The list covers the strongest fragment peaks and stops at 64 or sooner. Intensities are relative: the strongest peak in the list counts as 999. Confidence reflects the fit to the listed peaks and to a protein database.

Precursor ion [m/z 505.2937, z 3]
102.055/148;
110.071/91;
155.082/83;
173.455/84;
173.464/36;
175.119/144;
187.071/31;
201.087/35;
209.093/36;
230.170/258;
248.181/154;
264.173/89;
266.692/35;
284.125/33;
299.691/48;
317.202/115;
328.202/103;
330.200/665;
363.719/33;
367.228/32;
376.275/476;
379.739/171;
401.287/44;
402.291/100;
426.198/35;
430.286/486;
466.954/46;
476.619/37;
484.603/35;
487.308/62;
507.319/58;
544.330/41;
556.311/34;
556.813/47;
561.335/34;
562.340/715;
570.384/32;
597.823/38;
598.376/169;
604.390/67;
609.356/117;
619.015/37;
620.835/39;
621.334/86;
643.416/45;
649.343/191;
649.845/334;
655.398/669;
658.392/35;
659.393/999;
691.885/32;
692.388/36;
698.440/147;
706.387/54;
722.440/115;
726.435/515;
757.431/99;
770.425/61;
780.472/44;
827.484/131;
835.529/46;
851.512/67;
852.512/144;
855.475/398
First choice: (tmt)-SIPAGAEPGEK(tmt)
Estimated probability: 99%
Next best: n/a
Monoisotopic mass: 1512.8554 Da
Intensity explained: 69%
From protein: Jupiter microtubule associated homolog 2 (JPT2, Q9H910)
Protein positions: 132-142
Residues the ladder does not order: P3-A4, G9-E10
Annotated peaks:
376.275 → y1
562.340 → y3
659.393 → y4
330.200 → y4^2
317.202 → b1
430.286 → b2
598.376 → b4
655.398 → b5
726.435 → b6
855.475 → b7
487.308 → y2-H2O
544.330 → y3-H2O
770.425 → y5-H2O
402.291 → a2
570.384 → a4
698.440 → a6
827.484 → a7
757.431 → precursor^2
155.082 → internal-PG
187.071 → internal-GE
201.087 → internal-AE
284.125 → internal-EPG
426.198 → internal-PAGAE
102.055 → imm E
230.170 → tag ion

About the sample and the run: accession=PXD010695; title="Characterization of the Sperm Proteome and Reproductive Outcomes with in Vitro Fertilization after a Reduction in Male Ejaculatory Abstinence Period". Sample organism: Homo sapiens. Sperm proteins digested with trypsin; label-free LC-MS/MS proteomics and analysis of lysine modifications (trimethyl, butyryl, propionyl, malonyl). The sample: material: sperm from semen; clinical group: normal. Digestion enzyme: trypsin. Setup: Orbitrap Fusion, HCD.